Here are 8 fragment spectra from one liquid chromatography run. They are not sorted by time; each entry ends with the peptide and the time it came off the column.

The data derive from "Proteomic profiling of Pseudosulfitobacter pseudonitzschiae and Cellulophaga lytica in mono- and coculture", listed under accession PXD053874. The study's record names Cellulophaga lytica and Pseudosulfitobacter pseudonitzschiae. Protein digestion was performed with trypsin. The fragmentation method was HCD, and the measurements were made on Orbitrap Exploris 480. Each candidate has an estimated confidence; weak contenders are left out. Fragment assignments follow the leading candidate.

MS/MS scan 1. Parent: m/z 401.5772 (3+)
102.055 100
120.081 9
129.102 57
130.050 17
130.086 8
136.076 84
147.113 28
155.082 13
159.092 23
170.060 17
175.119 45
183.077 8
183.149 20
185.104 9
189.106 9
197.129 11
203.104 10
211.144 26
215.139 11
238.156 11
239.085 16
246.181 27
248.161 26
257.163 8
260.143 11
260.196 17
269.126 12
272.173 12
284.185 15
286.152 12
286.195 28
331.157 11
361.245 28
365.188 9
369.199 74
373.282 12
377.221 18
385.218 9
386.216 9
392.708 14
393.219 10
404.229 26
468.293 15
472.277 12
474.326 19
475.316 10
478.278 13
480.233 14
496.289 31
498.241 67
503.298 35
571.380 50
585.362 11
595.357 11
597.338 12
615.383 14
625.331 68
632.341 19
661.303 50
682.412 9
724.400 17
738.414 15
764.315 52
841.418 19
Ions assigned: 102.055 -> imm(E); 129.102 -> y1-H2O+; 571.380 -> y5+; 503.298 -> b4+; 147.113 -> y1+; 361.245 -> y3+; 286.195 -> y5++; 248.161 -> y2+; 404.229 -> b3+; 474.326 -> y4+; 632.341 -> b5+; 120.081 -> b2-H2O++; 682.412 -> y6-H2O+; 386.216 -> b3-H2O+; 130.086 -> y1-NH3+; 257.163 -> b2+
Suggested sequence: KQFVEPLITK
Probability: 0.99
Could also be: nothing close
Retention time: 22.2 min

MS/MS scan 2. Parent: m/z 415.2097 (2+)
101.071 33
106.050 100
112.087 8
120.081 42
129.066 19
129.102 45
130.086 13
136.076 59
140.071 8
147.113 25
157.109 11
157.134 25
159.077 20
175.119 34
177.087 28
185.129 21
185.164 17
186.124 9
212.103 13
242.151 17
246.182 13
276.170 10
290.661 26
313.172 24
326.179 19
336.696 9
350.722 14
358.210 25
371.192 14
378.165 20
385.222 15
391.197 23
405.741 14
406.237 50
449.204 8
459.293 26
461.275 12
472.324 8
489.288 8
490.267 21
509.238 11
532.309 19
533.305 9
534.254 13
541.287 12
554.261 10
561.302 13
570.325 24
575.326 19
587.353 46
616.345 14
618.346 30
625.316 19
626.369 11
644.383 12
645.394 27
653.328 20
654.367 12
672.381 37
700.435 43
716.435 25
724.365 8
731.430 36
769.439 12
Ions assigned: 106.050 -> y1+; 136.076 -> imm(Y); 120.081 -> imm(F); 177.087 -> y2+; 391.197 -> b3+; 490.267 -> b4+; 653.328 -> b5+; 159.077 -> y2-H2O+; 378.165 -> DVY internal; 276.170 -> b2+; 449.204 -> DVYA internal; 724.365 -> b6+
Suggested sequence: FKDVYAS
Probability: 0.95
Could also be: nothing close
Retention time: 16.9 min

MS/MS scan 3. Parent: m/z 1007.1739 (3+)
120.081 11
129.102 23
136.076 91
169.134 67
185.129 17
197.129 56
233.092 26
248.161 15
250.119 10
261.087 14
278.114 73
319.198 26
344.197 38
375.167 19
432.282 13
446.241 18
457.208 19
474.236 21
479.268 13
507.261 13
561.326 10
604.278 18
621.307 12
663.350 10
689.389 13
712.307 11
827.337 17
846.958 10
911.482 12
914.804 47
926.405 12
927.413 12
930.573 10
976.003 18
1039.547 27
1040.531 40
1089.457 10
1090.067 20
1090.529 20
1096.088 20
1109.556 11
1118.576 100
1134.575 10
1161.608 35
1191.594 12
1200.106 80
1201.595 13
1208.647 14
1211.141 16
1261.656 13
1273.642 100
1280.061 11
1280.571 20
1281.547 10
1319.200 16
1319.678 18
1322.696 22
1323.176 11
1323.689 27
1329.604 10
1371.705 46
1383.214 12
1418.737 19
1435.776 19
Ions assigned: 1273.642 -> y22++; 1118.576 -> y20++; 136.076 -> imm(Y); 1200.106 -> y21++; 278.114 -> b2+; 169.134 -> PV-CO internal; 197.129 -> PV internal; 914.804 -> y24+++; 1371.705 -> y24++; 1040.531 -> y18++; 344.197 -> PVF internal; 1323.689 -> y23++ isotope; 319.198 -> y3+; 129.102 -> y1-H2O+; 1322.696 -> y11+; 474.236 -> b4+; 1090.067 -> y19++; 1435.776 -> y12+; 1418.737 -> y12-NH3+; 457.208 -> b4-NH3+; 375.167 -> b3+; 446.241 -> a4+; 604.278 -> b5-NH3+; 976.003 -> y17++; 185.129 -> IA internal; 248.161 -> y2+; 261.087 -> b2-NH3+; 1208.647 -> y10+; 432.282 -> y4+; 507.261 -> PVFY internal; 689.389 -> y6+; 1191.594 -> y21-NH3++; 911.482 -> y16++; 621.307 -> b5+; 120.081 -> imm(F); 1323.176 -> y23++; 1109.556 -> y20-H2O++; 250.119 -> a2+; 663.350 -> PVFYGV internal; 930.573 -> y8+; 561.326 -> y5+; 846.958 -> y15++
Suggested sequence: YNPVFYGVEEETGVLNYDKIQEIATK
Probability: 0.99
Could also be: nothing close
Retention time: 42.0 min

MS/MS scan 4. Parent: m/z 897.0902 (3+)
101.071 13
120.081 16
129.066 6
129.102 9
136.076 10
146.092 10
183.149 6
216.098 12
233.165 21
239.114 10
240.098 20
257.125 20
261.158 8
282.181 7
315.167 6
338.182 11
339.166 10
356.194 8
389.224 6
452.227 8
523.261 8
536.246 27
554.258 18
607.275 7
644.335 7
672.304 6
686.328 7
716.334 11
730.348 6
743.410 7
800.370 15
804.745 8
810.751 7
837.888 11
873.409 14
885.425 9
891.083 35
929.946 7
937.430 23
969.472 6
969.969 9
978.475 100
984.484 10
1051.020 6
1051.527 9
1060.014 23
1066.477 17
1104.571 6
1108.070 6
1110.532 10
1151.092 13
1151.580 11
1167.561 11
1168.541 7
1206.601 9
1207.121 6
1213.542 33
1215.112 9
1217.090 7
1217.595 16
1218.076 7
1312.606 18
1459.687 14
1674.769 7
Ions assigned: 978.475 -> y16++; 1213.542 -> y9+; 1060.014 -> y17++; 937.430 -> y7+; 240.098 -> b2-NH3+; 257.125 -> b2+; 1312.606 -> y10+; 554.258 -> b5-NH3+; 1066.477 -> y8+; 120.081 -> imm(F); 1217.595 -> y20++ isotope; 800.370 -> y6+; 873.409 -> y14++; 1459.687 -> y11+; 101.071 -> a1+; 216.098 -> NT internal; 1167.561 -> y19++; 837.888 -> y13++; 716.334 -> b6-H2O+; 338.182 -> y2+; 1110.532 -> y18++; 136.076 -> imm(Y); 339.166 -> b3-NH3+; 239.114 -> b2-H2O+; 969.969 -> y16-NH3++; 356.194 -> b3+; 452.227 -> y3+; 523.261 -> y4+; 1217.090 -> y20++; 929.946 -> y15++; 1674.769 -> y13+; 607.275 -> y9++; 686.328 -> y5+; 282.181 -> PLA internal; 969.472 -> y16-H2O++; 730.348 -> y11++; 315.167 -> VNT internal
Suggested sequence: QQVNTYPLASQFVFEHNYANYR
Probability: 0.90
Could also be: nothing close
Retention time: 35.8 min

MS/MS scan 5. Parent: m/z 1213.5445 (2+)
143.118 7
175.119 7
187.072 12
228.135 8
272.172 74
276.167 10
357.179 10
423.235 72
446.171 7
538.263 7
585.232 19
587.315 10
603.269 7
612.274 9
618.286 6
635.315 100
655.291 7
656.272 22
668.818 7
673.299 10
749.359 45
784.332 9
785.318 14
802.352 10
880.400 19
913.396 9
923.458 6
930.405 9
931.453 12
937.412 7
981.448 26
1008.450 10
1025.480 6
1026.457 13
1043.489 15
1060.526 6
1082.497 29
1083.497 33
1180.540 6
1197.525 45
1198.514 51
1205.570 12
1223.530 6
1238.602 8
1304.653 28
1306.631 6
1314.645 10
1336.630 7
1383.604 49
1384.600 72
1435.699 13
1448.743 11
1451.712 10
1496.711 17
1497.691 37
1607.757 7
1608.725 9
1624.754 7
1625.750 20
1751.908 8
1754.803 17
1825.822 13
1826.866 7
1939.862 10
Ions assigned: 635.315 -> y5+; 423.235 -> y3+; 1384.600 -> y11+ isotope; 1383.604 -> y11+; 1197.525 -> y10+; 749.359 -> y6+; 1083.497 -> y9+ isotope; 1082.497 -> y9+; 981.448 -> y8+; 656.272 -> b7-NH3+; 880.400 -> y7+; 585.232 -> b6-NH3+; 1043.489 -> b10+; 785.318 -> b8-NH3+; 1026.457 -> b10-NH3+; 187.072 -> GE internal; 673.299 -> b7+; 357.179 -> b4+; 276.167 -> y2+; 930.405 -> b9+; 784.332 -> b8-H2O+; 228.135 -> b3+; 446.171 -> EMNA internal; 538.263 -> y4+; 1624.754 -> y13+; 655.291 -> b7-H2O+; 143.118 -> a2+; 618.286 -> y5-NH3+; 1025.480 -> b10-H2O+
Suggested sequence: GLGEMNAEQLWDTTMNPDFRT
Probability: 0.99
Could also be: nothing close
Retention time: 44.7 min

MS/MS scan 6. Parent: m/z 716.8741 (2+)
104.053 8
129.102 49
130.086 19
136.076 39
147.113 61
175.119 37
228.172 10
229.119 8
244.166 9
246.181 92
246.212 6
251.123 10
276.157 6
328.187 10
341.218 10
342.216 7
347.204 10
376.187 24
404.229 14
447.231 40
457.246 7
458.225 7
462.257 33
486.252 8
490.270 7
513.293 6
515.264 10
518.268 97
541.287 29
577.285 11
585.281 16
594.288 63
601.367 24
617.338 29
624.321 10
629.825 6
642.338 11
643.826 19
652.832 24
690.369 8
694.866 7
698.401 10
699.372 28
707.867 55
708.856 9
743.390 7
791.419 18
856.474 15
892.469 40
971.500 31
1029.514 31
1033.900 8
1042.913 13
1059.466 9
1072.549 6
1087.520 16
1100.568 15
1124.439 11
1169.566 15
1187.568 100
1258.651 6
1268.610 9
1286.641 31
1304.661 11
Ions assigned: 1187.568 -> b11+; 246.181 -> y2+; 594.288 -> b11++; 147.113 -> y1+; 707.867 -> parent-H2O++; 129.102 -> y1-H2O+; 892.469 -> y8+; 462.257 -> y4+; 971.500 -> b9+; 1029.514 -> y9+; 1286.641 -> b12+; 541.287 -> b5+; 652.832 -> y12++; 643.826 -> b12++; 130.086 -> y1-NH3+; 791.419 -> y7+; 585.281 -> b11-H2O++; 856.474 -> b8+; 1100.568 -> y10+; 1169.566 -> b11-H2O+; 404.229 -> b4+; 1304.661 -> y12+; 577.285 -> y5+; 642.338 -> b6+; 515.264 -> y9++; 624.321 -> y11++; 228.172 -> y2-H2O+; 1268.610 -> b12-H2O+; 486.252 -> b9++; 690.369 -> y6+; 229.119 -> ID internal; 743.390 -> b7+; 513.293 -> a5+; 1072.549 -> b10+; 1258.651 -> a12+
Suggested sequence: KGFAHTTIDTDVK
Probability: 0.99
Could also be: nothing close
Retention time: 14.0 min

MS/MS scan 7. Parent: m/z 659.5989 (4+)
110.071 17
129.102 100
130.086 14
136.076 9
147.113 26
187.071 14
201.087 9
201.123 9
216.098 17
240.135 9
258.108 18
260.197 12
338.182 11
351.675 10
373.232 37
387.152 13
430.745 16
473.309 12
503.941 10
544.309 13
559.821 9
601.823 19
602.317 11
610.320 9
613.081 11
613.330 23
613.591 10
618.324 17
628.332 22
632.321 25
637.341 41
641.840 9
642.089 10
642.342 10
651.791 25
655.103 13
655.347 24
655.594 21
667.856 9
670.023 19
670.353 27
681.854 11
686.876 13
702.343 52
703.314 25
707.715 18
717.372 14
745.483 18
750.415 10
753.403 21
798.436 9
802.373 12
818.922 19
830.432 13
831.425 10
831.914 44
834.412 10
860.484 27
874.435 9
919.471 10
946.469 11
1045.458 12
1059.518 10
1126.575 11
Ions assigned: 129.102 -> y1-H2O+; 831.914 -> b17++; 637.341 -> y13++; 373.232 -> y7++; 860.484 -> y8+; 670.353 -> y20+++ isotope; 147.113 -> y1+; 632.321 -> b12++; 655.347 -> parent-NH3++++; 613.330 -> y24++++ isotope; 628.332 -> b6+; 655.594 -> parent-NH3++++ isotope; 670.023 -> y20+++; 601.823 -> y12++; 707.715 -> y21+++; 258.108 -> b3+; 110.071 -> imm(H); 430.745 -> y8++; 187.071 -> b2+; 717.372 -> b14++; 130.086 -> y1-NH3+; 830.432 -> b25+++; 387.152 -> b4+; 655.103 -> parent-H2O++++; 544.309 -> y11++; 686.876 -> y14++; 260.197 -> y2+; 473.309 -> y4+; 1126.575 -> b11+; 681.854 -> b13++; 613.081 -> y24++++; 919.471 -> y18++; 642.342 -> y25++++ 2nd isotope; 750.415 -> y22+++; 642.089 -> y25++++ isotope; 503.941 -> y15+++; 610.320 -> b6-H2O+; 641.840 -> y25++++; 201.087 -> AE internal; 798.436 -> b8+
Suggested sequence: ADAEKLGLVNDHVAN(+0.98)GGLDGSKVNLK
Probability: 0.98
Could also be: nothing close
Retention time: 24.1 min

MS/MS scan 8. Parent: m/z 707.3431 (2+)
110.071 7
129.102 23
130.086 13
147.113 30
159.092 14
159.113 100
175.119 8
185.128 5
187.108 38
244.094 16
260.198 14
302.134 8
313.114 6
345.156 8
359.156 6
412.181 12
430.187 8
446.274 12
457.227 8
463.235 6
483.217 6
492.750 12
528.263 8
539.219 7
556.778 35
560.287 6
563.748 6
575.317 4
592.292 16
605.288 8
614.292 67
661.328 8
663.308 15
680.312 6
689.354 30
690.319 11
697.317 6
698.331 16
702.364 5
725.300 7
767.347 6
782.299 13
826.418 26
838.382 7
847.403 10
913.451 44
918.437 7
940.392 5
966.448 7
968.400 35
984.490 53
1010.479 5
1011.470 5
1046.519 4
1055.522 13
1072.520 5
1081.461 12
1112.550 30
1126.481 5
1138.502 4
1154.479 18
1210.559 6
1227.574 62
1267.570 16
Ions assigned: 159.113 -> a2+; 614.292 -> y11++; 1227.574 -> y11+; 984.490 -> y8+; 913.451 -> y7+; 187.108 -> b2+; 968.400 -> b10+; 556.778 -> y10++; 689.354 -> y5+; 1112.550 -> y10+; 147.113 -> y1+; 826.418 -> y6+; 129.102 -> y1-H2O+; 1154.479 -> b11+; 244.094 -> NE internal; 1267.570 -> b12+; 698.331 -> parent-H2O++; 260.198 -> y2+; 159.092 -> imm(W); 130.086 -> y1-NH3+; 1055.522 -> y9+; 492.750 -> y8++; 446.274 -> y3+; 412.181 -> b5-H2O+; 605.288 -> y11-H2O++; 457.227 -> y7++; 528.263 -> y9++; 302.134 -> b3+; 430.187 -> b5+; 110.071 -> imm(H); 359.156 -> b4+; 483.217 -> b6-H2O+; 1210.559 -> y11-NH3+; 575.317 -> y4+
Suggested sequence: SVDGAASHNEWIK
Probability: 0.99
Could also be: nothing close
Retention time: 18.8 min